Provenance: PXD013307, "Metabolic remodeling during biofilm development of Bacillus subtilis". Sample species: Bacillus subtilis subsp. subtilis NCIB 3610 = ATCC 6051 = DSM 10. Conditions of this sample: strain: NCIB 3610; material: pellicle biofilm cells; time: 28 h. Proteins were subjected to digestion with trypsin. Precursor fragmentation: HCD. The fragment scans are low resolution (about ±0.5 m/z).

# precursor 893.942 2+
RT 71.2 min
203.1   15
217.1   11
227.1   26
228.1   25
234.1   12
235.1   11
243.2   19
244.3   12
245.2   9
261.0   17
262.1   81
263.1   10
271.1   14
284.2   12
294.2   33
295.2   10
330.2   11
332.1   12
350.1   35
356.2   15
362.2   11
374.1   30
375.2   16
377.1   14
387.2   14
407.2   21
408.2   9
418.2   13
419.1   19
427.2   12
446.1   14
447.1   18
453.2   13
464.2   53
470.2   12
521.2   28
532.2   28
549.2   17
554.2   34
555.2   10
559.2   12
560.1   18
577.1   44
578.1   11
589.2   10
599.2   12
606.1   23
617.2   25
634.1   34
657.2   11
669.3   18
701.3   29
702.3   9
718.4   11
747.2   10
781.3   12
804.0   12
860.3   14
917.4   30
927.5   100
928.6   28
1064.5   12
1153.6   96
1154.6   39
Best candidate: SDFNLGPEPEFFLFK - 0.99
Modifications: none | Formula: C87H119N17O24 | Calculated mass: 1785.8614 Da | Matched intensity: 52% | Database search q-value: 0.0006 | From protein: Glutamine synthetase (glnA, P12425) | Position in protein: 125-139 | Species: Bacillus subtilis | Neutral mass: 1785.869 Da | Peptide ends: one end was not made by the enzyme
Assigned peaks:
y7	927.5
y9	1153.6
b4	464.2
b5	577.1
y9 iso1	1154.6
b3	350.1
b6	634.1
y4	554.2
y2	294.2
y5	701.3
y7 iso1	928.6
b6-NH3	617.2
y3	407.2
b5-NH3	560.1
b4-NH3	447.1
a5	549.2
b2	203.1
b8	860.3
b4-H2O	446.1
b5-H2O	559.2
b3-H2O	332.1
b5 iso1	578.1
y4 iso1	555.2
y5 iso1	702.3